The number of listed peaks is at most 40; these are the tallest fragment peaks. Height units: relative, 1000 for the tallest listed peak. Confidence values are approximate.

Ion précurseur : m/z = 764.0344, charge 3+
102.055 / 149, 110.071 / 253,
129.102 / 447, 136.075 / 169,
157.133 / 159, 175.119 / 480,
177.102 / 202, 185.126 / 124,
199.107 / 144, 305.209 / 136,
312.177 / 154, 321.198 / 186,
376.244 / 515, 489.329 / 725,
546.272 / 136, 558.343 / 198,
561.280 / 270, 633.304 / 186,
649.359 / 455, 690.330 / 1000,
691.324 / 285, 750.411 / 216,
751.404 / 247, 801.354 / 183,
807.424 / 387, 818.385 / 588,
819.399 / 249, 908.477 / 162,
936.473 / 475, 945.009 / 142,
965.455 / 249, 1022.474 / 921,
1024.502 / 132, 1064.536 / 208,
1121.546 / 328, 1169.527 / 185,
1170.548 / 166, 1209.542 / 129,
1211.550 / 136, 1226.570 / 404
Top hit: (itraq8)-ALC(cam)TGEQGFGFQGSSFHR
Estimated probability: 0.99
Other contenders: nothing close
Formula: C93[13C]7H148N29[15N]O30S | Intensity explained: 78% | Backbone bonds with an ion: 16 of 17 | Order taken from the database: S15-F16
Identified fragments: 175.119 [y1], 312.177 [y2], 546.272 [y4], 633.304 [y5], 690.330 [y6], 818.385 [y7], 965.455 [y8], 1022.474 [y9], 1169.527 [y10], 1226.570 [y11], 376.244 [b1], 489.329 [b2], 649.359 [b3], 750.411 [b4], 807.424 [b5], 936.473 [b6], 1064.536 [b7], 1121.546 [b8], 801.354 [y7-NH3], 1209.542 [y11-NH3], 908.477 [a6], 102.055 [E immonium], 110.071 [H immonium], 305.209 [cleaved tag], 691.324 [y6 M+1], 819.399 [y7 M+1], 1170.548 [y10 M+1]

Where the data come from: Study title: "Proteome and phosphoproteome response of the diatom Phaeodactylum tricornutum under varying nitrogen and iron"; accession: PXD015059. The analysed material came from Phaeodactylum tricornutum. Sample details: material: cells; fraction: fraction 2. Instrument: LTQ Orbitrap Velos.